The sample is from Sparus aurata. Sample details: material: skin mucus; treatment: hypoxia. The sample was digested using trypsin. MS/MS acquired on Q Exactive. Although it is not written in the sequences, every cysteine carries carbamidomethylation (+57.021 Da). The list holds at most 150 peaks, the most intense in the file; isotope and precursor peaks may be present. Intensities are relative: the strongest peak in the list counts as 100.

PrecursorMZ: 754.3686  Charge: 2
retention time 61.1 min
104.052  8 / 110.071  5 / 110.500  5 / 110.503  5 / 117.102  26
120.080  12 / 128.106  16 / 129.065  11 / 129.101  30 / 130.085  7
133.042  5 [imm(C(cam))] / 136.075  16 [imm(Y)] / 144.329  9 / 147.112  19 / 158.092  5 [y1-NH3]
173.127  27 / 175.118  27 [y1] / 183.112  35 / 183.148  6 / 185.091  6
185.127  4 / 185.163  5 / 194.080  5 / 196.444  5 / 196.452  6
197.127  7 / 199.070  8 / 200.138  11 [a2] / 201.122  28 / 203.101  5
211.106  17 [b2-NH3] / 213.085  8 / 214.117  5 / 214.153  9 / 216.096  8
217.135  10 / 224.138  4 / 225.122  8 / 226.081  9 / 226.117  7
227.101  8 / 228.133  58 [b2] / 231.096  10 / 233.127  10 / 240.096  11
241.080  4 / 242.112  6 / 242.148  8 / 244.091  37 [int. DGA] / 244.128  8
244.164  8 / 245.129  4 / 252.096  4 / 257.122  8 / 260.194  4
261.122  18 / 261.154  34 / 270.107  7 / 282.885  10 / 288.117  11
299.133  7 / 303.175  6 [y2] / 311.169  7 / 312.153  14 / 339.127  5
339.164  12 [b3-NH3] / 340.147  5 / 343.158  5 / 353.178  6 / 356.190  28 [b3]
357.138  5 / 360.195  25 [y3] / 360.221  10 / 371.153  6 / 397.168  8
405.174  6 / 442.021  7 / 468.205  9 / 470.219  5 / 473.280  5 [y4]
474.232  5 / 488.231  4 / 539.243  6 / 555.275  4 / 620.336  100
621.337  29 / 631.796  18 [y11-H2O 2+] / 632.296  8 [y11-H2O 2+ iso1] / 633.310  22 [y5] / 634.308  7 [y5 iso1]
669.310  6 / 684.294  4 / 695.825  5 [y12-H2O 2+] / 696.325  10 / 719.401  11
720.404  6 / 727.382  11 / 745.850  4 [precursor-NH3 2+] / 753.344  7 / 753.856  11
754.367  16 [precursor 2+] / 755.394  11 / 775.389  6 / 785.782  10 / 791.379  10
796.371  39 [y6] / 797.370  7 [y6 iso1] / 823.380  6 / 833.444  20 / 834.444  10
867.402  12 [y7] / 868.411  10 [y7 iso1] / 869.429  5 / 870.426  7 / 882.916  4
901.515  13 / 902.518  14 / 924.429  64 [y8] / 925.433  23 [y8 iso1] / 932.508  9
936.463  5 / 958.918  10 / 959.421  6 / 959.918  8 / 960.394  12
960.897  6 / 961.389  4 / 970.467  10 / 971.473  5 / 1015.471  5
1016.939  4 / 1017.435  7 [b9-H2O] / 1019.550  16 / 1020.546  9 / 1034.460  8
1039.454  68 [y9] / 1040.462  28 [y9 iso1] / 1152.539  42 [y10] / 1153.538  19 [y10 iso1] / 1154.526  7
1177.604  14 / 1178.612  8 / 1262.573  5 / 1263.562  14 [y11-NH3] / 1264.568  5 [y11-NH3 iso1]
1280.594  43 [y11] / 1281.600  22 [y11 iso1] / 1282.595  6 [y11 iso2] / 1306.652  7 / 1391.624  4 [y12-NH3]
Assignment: VQQLDGAYCIGQR
How sure: 0.99
Could also be: none in contention
Modified residues: only the fixed ones
Formula: C63H102N20O21S
Bond coverage: 11 of 12
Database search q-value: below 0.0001
Organism: Sparus aurata
Neutral mass: 1506.723 Da
Likely co-fragmented peptide: VTEGTSVNVPYVNK/2 at m/z 753.89, with y1 at 147.11, b2 at 201.12, y2 at 261.15, y3 at 360.22, b5 at 488.23, y5 at 620.34, y6 at 719.40, y7 at 833.44, y8 at 932.51, y9 at 1019.55, y12 at 1306.65